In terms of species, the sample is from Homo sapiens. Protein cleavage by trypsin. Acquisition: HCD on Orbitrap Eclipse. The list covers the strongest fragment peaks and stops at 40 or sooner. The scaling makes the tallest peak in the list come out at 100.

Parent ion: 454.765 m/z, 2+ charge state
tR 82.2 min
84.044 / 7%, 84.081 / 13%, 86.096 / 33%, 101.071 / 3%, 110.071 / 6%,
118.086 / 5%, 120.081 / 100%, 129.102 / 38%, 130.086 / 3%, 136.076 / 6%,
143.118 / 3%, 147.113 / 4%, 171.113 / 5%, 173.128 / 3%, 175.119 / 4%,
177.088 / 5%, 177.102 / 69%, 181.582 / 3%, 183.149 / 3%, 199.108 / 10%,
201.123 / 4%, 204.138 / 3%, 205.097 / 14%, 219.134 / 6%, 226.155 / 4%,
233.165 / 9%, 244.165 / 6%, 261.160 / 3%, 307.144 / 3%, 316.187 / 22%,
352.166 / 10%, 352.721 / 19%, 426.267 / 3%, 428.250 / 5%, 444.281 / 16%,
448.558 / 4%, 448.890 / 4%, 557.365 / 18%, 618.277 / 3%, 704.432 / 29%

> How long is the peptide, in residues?
The peptide has 8 residues.

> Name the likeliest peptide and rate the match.
GFFIKPTV
Confidence: near certain, 99%

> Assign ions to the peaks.
84.081 is immonium K-NH3 | 86.096 is immonium L/I | 118.086 is y1 | 120.081 is immonium F | 171.113 is internal-PT-CO | 177.102 is a2 | 199.108 is internal-PT | 201.123 is y2-H2O | 205.097 is b2 | 219.134 is y2 | 226.155 is internal-KP | 233.165 is internal-FI-CO | 261.160 is internal-FI | 316.187 is y3 | 352.166 is b3 | 352.721 is y6(2+) | 426.267 is y4-H2O | 444.281 is y4 | 557.365 is y5 | 704.432 is y6

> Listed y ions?
y1, y2, y3, y4, y5 and y6.